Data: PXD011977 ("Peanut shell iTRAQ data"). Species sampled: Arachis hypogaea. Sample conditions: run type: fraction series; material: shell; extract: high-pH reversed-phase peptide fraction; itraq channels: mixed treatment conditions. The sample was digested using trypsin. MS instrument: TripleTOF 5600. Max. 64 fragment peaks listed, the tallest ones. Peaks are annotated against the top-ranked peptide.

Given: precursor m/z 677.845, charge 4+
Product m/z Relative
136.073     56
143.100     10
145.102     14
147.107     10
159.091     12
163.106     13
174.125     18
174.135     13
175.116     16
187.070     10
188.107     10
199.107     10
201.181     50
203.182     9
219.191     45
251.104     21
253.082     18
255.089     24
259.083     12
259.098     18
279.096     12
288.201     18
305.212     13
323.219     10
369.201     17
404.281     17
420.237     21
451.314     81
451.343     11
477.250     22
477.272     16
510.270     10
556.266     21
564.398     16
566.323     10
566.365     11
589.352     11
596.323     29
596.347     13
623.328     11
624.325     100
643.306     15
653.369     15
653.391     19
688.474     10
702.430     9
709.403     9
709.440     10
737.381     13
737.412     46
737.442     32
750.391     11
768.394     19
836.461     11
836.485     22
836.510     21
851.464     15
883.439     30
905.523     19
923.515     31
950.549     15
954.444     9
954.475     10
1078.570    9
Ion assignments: 451.31 y1 +K(+304.21); 653.37 y3 +SD; 768.39 y4 +D; 883.44 y5 +D; 954.48 y6 +A; 420.24 b1 +(+304.21)-D; 624.33 b3 +GF; 737.41 b4 +L; 836.49 b5 +V; 923.52 b6 +S; 750.39 y4-H2O; 596.32 a3; 305.21 whole tag
Proposed peptides:
1) (+304.21)-DGFLVSPTLEDYLADDSDK(+304.21): 99%
Intensity explained: 34% | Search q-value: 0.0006